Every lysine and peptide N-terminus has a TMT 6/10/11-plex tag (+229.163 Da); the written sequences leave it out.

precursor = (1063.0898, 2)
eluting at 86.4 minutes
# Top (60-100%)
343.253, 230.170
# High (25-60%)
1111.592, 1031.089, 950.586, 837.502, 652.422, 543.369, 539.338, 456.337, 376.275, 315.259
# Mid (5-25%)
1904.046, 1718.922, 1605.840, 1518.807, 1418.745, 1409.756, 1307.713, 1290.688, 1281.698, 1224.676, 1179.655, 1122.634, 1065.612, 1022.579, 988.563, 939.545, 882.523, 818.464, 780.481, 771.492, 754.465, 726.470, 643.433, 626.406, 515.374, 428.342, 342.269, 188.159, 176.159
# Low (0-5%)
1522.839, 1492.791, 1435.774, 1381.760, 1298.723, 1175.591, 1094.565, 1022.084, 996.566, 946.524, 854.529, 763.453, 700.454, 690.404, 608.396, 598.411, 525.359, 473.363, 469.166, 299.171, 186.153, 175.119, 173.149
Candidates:
1) IISM[Oxidation]QQGGDLGQIYK (0.99)
Precursor mass error: -0.2 ppm; Order taken from the database: none
What each peak is: 376.275 -> y1+, 539.338 -> y2+, 652.422 -> y3+, 780.481 -> y4+, 837.502 -> y5+, 950.586 -> y6+, 1065.612 -> y7+, 1122.634 -> y8+, 1179.655 -> y9+, 1307.713 -> y10+, 1435.774 -> y11+, 343.253 -> b1+, 456.337 -> b2+, 543.369 -> b3+, 690.404 -> b4+, 818.464 -> b5+, 946.524 -> b6+, 1175.591 -> b9+, 763.453 -> y4-NH3+, 1290.688 -> y10-NH3+, 1418.745 -> y11-NH3+, 1518.807 -> y12-CH4SO+, 1605.840 -> y13-CH4SO+, 1718.922 -> y14-CH4SO+, 525.359 -> b3-H2O+, 626.406 -> b4-CH4SO+, 754.465 -> b5-CH4SO+, 882.523 -> b6-CH4SO+, 939.545 -> b7-CH4SO+, 996.566 -> b8-CH4SO+, 1111.592 -> b9-CH4SO+, 1224.676 -> b10-CH4SO+, 1281.698 -> b11-CH4SO+, 1409.756 -> b12-CH4SO+, 1522.839 -> b13-CH4SO+, 315.259 -> a1+, 428.342 -> a2+, 515.374 -> a3+, 1031.089 -> precursor-CH4SO++, 299.171 -> int(LGQ), 230.170 -> cleaved tag

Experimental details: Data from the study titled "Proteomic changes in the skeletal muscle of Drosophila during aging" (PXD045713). The sample was prepared from Drosophila melanogaster. For digestion, trypsin was used. The peptide ions were fragmented by HCD; the mass spectrometer was Orbitrap Fusion.